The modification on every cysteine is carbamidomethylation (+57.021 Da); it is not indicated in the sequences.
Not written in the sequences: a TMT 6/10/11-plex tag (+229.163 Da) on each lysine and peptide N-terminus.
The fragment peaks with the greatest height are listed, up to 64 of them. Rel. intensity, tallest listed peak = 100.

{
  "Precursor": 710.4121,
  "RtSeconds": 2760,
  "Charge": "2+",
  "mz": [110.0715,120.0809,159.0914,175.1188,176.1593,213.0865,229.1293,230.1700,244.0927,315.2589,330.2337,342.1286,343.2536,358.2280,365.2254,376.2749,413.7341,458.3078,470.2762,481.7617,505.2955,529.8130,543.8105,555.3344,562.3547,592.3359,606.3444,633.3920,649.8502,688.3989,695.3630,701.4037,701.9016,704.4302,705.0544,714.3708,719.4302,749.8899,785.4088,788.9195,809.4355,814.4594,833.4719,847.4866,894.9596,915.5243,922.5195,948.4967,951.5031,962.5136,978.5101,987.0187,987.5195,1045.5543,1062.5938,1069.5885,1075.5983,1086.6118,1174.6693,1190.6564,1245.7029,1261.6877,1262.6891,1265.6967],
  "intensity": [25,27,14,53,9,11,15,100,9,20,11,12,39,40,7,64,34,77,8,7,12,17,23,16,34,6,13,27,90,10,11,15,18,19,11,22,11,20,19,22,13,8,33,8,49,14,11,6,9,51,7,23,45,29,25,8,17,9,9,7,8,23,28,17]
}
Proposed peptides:
  QFTLQDLVAR (confident, 99%)
Modified residues: only the fixed ones
Precursor error: +0.8 ppm
Share of listed intensity explained: 35%
Cleavages seen: 9 of 9
Order not shown by the fragments: none
Fragment ions:
cleaved tag: 230.1700
y4: 458.3078
y1: 175.1188
b6: 962.5136
b1: 358.2280
imm. F: 120.0809
y9: 1062.5938
precursor-NH3++: 701.9016
b7: 1075.5983
y2-NH3: 229.1293
y8: 915.5243
b3: 606.3444
b2: 505.2955
b4: 719.4302
a1: 330.2337
b8: 1174.6693
b5: 847.4866
b9: 1245.7029
Likely co-fragmented peptide: LPDRDLFPDEAAWK, charge 3, m/z 711.06; its peaks: y1 376.2749, b3 555.3344, y2 562.3547, y3 633.3920, y4 704.4302, y5 833.4719, y6 948.4967, y7 1045.5543, b7 1086.6118

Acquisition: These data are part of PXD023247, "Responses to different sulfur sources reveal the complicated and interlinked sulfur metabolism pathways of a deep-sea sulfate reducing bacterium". Sample species: Oceanidesulfovibrio marinus. Experimental condition: run type: fraction series; strain: CS1; material: cells. The digestion used trypsin. Fragmentation by HCD; spectra measured on Q Exactive Plus.